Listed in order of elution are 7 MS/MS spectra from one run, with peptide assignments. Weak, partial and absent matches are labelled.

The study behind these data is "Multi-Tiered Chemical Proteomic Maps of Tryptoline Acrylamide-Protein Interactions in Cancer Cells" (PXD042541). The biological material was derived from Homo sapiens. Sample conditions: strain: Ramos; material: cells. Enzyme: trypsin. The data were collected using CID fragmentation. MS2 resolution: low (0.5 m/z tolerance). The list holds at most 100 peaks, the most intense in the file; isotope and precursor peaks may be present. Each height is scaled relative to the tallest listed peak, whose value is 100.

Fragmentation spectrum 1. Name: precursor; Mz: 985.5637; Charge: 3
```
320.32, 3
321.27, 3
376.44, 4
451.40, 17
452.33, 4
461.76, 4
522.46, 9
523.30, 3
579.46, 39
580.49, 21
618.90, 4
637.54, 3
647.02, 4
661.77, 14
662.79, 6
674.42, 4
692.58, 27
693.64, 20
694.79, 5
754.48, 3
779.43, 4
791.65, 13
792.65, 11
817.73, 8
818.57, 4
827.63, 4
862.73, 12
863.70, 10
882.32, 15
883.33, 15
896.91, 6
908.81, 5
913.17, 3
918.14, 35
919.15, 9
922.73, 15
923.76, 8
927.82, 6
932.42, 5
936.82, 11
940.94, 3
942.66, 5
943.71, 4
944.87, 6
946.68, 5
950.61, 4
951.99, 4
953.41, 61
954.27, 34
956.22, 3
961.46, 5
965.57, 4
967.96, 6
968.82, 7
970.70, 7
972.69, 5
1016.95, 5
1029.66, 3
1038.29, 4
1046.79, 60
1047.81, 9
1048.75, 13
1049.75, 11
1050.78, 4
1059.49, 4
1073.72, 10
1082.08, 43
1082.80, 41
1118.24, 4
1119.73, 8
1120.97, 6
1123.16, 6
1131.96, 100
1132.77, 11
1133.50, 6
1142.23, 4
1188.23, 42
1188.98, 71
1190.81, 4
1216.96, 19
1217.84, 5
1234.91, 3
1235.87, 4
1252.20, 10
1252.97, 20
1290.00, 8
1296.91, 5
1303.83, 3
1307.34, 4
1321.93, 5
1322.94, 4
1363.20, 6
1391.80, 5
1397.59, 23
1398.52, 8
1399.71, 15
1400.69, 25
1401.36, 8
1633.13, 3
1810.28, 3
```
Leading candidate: (+304.21)-AGGK(+304.21)PSQSPSQ(+0.98)EAAGEAVLGAK(+304.21) as its M+1 isotope (0.55) or (+304.21)-AGGK(+304.21)PSQ(+0.98)SPSQEAAGEAVLGAK(+304.21) as its M+1 isotope (0.35)
Marked peaks (best match): y1 at 451.40; y2 at 522.46; y3 at 579.46; y4 at 692.58; y5 at 791.65; y6 at 862.73; y8 at 1048.75; y9 at 1119.73; y10 at 1190.81; y14 at 1633.13; y21^2+ at 1290.00; b1 at 376.44; b4 at 922.73; b7 at 1234.91; b8 at 1321.93; b8^2+ at 661.77; b13^2+ at 918.14; b14^2+ at 953.41; b16^2+ at 1046.79; b17^2+ at 1082.08; b18^2+ at 1131.96; b19^2+ at 1188.23; b20^2+ at 1216.96; b8-18 at 1303.83; b21^2+ or y20-18^2+ at 1252.20; y1 M+1 at 452.33; y2 M+1 at 523.30; b4 M+1 at 923.76; y8 M+1 at 1049.75; b8 M+1 at 1322.94

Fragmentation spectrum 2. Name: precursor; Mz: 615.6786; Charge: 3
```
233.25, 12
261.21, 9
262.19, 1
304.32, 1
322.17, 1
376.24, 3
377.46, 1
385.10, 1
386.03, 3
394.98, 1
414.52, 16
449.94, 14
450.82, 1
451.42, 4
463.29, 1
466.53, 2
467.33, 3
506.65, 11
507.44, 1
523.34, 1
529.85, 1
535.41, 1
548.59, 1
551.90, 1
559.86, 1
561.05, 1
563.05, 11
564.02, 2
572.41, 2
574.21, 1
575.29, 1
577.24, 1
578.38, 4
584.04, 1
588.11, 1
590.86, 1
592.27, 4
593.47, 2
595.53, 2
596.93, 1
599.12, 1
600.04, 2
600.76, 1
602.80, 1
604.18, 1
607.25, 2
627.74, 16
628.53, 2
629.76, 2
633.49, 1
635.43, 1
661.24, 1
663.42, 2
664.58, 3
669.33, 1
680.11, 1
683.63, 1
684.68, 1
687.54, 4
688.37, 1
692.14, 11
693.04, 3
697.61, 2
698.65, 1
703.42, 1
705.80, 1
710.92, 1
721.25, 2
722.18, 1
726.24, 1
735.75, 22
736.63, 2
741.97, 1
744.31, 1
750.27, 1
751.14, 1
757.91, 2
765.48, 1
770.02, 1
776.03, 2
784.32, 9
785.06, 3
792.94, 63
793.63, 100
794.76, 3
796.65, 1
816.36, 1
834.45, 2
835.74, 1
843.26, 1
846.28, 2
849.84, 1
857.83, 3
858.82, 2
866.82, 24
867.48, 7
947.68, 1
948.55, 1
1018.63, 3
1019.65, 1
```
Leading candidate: IFDSEEILAGYK(+304.21)R (0.99)
Marked peaks: y3^2+ at 386.03; y4^2+ at 414.52; y5^2+ at 449.94; y6^2+ at 506.65; y7^2+ at 563.05; y8^2+ at 627.74; y9^2+ at 692.14; y10^2+ at 735.75; y11^2+ at 792.94; y12^2+ at 866.82; b2 at 261.21; b3 at 376.24; b5 at 592.27; b7 at 834.45; b9 at 1018.63; a2 at 233.25; y11-18^2+ or y11-17^2+ at 784.32; b9 M+1 at 1019.65

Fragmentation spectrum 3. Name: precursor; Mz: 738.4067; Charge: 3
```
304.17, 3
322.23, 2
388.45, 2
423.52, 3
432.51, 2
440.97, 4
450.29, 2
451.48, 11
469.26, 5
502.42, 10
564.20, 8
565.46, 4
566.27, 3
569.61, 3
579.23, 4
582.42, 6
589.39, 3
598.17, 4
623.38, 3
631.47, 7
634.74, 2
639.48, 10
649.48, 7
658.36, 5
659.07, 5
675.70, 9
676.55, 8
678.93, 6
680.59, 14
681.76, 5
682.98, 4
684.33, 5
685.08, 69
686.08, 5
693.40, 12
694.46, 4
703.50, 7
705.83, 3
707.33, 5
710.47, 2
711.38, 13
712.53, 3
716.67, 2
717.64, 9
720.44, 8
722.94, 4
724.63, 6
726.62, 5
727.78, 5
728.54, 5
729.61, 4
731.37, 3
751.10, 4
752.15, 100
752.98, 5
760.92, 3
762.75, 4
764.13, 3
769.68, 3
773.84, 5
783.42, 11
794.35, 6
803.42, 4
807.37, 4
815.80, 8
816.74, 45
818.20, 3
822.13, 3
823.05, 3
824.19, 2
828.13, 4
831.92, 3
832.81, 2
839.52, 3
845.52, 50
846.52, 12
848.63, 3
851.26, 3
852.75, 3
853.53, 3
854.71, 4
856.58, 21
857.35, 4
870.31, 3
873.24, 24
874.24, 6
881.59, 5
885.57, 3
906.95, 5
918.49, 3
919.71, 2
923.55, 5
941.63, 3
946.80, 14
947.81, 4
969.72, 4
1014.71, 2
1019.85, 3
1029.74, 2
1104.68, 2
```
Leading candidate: SSFFIEPQK(+304.21)PVFPETR (0.99)
Marked peaks: y4 at 502.42; y5 at 649.48; y7 at 845.52; y8^2+ at 639.48; y10^2+ at 752.15; y11^2+ at 816.74; y12^2+ at 873.24; y13^2+ at 946.80; y14^3+ at 680.59; b3 at 322.23; b4 at 469.26; b5 at 582.42; b6 at 711.38; b9^2+ at 685.08; b11^2+ at 783.42; b12^2+ at 856.58; b6-18 at 693.40; b6-18 M+1 at 694.46; b6 M+1 at 712.53; y7 M+1 at 846.52

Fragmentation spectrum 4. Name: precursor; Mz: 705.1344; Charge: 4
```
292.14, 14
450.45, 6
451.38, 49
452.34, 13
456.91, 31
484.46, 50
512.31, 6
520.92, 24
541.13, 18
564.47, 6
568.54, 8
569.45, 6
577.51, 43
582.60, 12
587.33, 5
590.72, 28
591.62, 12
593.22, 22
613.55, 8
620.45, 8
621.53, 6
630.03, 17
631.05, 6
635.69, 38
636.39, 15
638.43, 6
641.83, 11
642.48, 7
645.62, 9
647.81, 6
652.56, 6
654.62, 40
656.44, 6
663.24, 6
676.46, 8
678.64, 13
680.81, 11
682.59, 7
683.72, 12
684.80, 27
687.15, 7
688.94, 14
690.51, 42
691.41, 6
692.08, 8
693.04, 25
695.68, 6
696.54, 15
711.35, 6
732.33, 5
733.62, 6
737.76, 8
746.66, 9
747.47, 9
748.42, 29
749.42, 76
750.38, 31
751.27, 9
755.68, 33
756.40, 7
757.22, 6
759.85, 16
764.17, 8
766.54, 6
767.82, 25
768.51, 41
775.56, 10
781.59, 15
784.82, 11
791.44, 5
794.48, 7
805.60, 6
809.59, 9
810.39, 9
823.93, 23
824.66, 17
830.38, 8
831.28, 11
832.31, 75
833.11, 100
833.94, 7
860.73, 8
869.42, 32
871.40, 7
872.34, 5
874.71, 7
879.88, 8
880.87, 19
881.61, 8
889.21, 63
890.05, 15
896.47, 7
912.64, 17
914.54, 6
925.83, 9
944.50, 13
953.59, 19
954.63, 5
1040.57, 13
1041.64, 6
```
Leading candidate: (+304.21)-SDLEYQLENIQVLYSHEK(+304.21) as its M+1 isotope (0.95)
Marked peaks: y1 at 451.38; y5^2+ at 484.46; y8^2+ at 654.62; y11^2+ at 832.31; y12^2+ at 889.21; y13^3+ at 635.69; b3 at 620.45; b4 at 749.42; b5 at 912.64; b6 at 1040.57; b10^2+ at 755.68; b12^2+ at 869.42; b13^2+ at 925.83; y1 M+1 at 452.34; b4 M+1 at 750.38

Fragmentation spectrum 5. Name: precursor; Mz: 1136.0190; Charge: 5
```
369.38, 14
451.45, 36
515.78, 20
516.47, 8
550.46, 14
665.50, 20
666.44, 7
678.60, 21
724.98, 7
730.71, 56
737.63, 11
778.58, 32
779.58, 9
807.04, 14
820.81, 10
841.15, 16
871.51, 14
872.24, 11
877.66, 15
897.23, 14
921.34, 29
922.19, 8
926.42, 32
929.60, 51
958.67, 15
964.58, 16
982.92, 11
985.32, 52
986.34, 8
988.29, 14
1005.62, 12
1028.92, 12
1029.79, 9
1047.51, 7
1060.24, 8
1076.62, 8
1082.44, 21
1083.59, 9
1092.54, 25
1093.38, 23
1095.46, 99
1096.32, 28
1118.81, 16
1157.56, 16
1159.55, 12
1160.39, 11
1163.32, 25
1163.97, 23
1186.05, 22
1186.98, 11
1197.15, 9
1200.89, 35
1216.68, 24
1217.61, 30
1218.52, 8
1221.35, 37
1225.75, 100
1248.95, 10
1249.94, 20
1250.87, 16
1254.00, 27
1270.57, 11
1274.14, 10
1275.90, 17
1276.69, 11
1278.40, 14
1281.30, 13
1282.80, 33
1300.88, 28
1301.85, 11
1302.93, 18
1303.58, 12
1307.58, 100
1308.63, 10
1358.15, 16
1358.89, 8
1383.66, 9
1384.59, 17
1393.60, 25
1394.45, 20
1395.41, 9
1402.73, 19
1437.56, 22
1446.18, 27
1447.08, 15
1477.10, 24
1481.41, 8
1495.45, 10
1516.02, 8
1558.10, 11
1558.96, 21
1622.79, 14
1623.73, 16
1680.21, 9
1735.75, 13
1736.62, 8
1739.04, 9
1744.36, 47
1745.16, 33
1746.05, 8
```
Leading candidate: (+304.21)-K(+304.21)PPVPLDWAEVQ(+0.98)SQGEETNASDQQNEPQLGLK(+304.21)DQQVLDVK(+304.21) (0.25) or (+304.21)-K(+304.21)PPVPLDWAEVQSQGEETN(+0.98)ASDQQNEPQLGLK(+304.21)DQQVLDVK(+304.21) (0.20) or (+304.21)-K(+304.21)PPVPLDWAEVQSQGEETNASDQQ(+0.98)NEPQLGLK(+304.21)DQQVLDVK(+304.21) (0.15) or (+304.21)-K(+304.21)PPVPLDWAEVQSQ(+0.98)GEETNASDQQNEPQLGLK(+304.21)DQQVLDVK(+304.21) (0.15) or none of these (0.25)
The peaks do not settle the modification site.
Marked peaks (best match): y1 at 451.45; y2 at 550.46; y3 at 665.50; y4 at 778.58; y5 at 877.66; y6 at 1005.62; y9^2+ at 841.15; y11^2+ at 926.42; y14^2+ at 1095.46; y20^2+ at 1446.18; y21^2+ at 1481.41; b1 at 737.63; b1^2+ at 369.38; b7^2+ at 678.60; b9^2+ at 807.04; b10^2+ at 871.51; b11^2+ at 921.34; b12^2+ at 985.32; b23^2+ at 1558.96; b24^2+ at 1622.79; b25^2+ at 1680.21; b26^2+ at 1744.36; y3 M+1 at 666.44; y4 M+1 at 779.58

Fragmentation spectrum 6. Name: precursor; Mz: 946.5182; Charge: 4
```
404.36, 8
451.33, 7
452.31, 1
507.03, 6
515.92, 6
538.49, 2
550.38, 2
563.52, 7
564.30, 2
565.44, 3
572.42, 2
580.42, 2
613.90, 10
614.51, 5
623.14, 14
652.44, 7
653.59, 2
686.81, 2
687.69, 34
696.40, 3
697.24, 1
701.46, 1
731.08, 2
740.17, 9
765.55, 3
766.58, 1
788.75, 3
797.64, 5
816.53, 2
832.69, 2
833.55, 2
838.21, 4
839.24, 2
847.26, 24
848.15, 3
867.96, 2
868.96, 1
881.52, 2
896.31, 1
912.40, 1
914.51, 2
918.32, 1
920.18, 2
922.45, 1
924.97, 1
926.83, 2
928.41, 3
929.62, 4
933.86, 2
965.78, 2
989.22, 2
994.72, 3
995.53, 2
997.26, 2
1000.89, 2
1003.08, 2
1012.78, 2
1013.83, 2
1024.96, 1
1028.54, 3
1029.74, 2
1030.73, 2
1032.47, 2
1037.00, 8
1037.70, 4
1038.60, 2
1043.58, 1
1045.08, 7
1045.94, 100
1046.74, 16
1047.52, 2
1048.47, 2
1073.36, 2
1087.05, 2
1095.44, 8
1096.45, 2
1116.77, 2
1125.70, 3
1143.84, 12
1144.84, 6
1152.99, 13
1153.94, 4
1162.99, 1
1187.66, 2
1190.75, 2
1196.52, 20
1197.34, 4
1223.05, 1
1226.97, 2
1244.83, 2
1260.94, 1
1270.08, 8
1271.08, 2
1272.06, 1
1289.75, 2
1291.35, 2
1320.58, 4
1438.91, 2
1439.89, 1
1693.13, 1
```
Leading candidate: (+304.21)-VPAEDLTLTFSDVPN(+0.98)GSALTQENISLLSNK(+304.21) (0.85) or none of these (0.15)
Marked peaks: y1 at 451.33; y2 at 565.44; y3 at 652.44; y4 at 765.55; y6 at 965.78; y17^2+ at 1045.94; y18^2+ at 1095.44; y19^2+ at 1152.99; y20^2+ at 1196.52; y21^2+ at 1270.08; b1 at 404.36; b3 at 572.42; b6 at 929.62; b7 at 1030.73; b8 at 1143.84; b9 at 1244.83; b9^2+ at 623.14; b11^2+ at 740.17; b13^2+ at 847.26; b8-18 at 1125.70; b10-18^2+ at 687.69; y1 M+1 at 452.31; y3 M+1 at 653.59; y4 M+1 at 766.58; b8 M+1 at 1144.84

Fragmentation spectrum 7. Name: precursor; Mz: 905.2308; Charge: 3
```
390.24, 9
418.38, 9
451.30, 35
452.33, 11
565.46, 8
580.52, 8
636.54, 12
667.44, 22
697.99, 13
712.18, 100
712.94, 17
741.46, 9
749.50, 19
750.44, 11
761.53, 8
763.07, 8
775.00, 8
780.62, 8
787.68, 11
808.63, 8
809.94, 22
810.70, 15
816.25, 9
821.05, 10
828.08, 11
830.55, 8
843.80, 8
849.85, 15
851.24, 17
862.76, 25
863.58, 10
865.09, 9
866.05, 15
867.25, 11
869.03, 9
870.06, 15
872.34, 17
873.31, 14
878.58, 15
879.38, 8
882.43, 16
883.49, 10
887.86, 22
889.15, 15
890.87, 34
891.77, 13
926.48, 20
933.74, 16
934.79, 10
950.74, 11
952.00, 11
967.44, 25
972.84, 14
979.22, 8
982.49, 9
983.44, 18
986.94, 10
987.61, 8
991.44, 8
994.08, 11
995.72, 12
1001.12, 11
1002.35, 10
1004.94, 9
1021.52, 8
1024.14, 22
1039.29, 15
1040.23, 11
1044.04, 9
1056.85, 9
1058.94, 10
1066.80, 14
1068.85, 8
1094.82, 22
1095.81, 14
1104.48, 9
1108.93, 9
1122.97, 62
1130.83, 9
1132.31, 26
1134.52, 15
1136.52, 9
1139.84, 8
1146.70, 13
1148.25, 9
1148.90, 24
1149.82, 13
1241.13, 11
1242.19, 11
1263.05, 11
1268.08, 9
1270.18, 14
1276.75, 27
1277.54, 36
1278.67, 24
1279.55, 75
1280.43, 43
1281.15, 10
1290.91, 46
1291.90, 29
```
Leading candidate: (+304.21)-IFALLAGK(+304.21)PVWQLSEK(+304.21) as its M+1 isotope (0.95)
Marked peaks: y1 at 451.30; y2 at 580.52; y3 at 667.44; y4 at 780.62; y6 at 1094.82; y8 at 1290.91; y10^2+ at 890.87; y11^2+ at 926.48; y13^2+ at 1039.29; y15^2+ at 1148.25; b1 at 418.38; b2 at 565.46; b3 at 636.54; b4 at 749.50; b5 at 862.76; b6 at 933.74; b8^2+ at 712.18; b12^2+ at 967.44; b15-18^2+ at 1122.97; y1 M+1 at 452.33; b4 M+1 at 750.44; b5 M+1 at 863.58; b6 M+1 at 934.79; y6 M+1 at 1095.81; y8 M+1 at 1291.90